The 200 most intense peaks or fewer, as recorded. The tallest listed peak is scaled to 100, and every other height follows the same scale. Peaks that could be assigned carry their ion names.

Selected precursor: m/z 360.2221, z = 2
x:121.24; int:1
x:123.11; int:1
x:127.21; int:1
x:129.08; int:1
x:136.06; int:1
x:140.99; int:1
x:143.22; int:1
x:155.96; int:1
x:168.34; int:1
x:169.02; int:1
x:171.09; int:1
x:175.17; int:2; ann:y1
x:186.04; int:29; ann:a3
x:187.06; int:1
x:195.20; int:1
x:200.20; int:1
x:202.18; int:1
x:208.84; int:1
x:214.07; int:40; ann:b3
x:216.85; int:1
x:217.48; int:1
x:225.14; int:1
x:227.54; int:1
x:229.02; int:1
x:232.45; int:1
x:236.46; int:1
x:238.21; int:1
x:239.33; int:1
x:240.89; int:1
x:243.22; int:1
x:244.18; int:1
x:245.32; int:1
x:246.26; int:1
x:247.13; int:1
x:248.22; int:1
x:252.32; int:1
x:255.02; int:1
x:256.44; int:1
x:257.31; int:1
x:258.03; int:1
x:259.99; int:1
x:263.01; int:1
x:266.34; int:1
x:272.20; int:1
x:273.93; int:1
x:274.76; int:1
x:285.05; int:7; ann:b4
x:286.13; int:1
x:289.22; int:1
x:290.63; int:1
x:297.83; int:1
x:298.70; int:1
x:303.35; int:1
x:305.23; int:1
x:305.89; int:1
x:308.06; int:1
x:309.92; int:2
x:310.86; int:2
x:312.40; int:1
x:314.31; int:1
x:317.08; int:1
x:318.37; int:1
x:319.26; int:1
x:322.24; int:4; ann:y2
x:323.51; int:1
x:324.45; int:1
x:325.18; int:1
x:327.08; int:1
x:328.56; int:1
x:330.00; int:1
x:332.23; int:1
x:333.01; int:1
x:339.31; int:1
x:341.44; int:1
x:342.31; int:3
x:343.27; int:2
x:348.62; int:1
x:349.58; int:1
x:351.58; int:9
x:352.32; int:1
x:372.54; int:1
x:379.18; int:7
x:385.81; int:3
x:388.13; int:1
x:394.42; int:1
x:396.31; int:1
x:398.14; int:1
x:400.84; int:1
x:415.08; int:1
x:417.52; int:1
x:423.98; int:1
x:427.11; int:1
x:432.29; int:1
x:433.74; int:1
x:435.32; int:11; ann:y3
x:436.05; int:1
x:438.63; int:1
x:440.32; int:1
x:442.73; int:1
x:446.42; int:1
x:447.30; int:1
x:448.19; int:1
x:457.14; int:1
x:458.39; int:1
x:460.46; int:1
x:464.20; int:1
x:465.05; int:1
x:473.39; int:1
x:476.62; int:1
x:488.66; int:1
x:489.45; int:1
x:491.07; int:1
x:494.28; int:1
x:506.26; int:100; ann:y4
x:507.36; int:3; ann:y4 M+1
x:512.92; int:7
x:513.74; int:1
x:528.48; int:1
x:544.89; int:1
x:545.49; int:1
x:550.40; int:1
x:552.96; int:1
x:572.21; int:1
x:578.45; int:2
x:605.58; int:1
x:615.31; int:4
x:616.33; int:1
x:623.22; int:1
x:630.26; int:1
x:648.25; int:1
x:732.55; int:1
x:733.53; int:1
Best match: AAAALFR - 45%; or AAAAIFR - 45%
The I/L forms fit the peaks equally well.
Neutral mass: 718.430 Da

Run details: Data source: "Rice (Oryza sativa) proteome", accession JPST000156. This sample is of Oryza sativa origin. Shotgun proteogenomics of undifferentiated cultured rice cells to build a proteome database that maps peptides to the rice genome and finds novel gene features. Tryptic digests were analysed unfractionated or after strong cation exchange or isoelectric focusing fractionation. Sample details: material: undifferentiated cultured cells; extract: tryptic digest; fraction: SCX fraction 5. The proteins had been digested by trypsin. For these measurements the instrument was LTQ Orbitrap. Fragments were measured at unit resolution, so match them within 0.5 m/z.